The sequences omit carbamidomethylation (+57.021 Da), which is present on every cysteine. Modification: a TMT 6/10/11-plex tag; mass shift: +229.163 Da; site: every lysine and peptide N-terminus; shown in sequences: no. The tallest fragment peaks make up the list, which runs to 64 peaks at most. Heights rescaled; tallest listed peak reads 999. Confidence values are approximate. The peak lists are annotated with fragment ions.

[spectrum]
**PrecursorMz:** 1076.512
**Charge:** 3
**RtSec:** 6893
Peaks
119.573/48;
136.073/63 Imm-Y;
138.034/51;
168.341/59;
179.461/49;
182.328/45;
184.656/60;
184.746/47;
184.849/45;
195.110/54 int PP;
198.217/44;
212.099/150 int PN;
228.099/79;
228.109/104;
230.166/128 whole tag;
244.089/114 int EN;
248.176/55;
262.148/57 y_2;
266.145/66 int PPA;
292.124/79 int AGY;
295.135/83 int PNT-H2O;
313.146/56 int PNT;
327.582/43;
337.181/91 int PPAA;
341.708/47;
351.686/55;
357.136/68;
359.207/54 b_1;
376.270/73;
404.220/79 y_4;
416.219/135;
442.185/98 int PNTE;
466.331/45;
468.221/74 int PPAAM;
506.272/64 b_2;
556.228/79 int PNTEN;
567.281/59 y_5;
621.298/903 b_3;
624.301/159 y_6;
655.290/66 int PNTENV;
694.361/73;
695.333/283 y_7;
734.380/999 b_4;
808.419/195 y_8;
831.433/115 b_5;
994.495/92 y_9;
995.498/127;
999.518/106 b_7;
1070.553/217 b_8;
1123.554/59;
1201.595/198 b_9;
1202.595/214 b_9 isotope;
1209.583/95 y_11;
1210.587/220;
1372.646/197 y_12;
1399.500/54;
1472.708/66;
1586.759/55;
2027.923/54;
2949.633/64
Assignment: EFDLPPAAMPNTENVYSQWLAGYAASR
Est. probability: 99%
Other possibilities: n/a
Backbone bonds with an ion: 17 of 26
Protein's organism: Mus musculus
Neutral mass: 3226.514 Da
Order taken from the database: P6-A7, P10-V15, S17-Q18, S26-R27

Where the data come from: The sample under study is from Mus musculus. The sample: run type: fraction series; material: striatum; mixed conditions: vehicle + L-dopa and sitagliptin + L-dopa; fraction: fraction 07. Proteins were proteolysed with trypsin. The measurements used Orbitrap Exploris 240 as the mass spectrometer and HCD for fragmentation.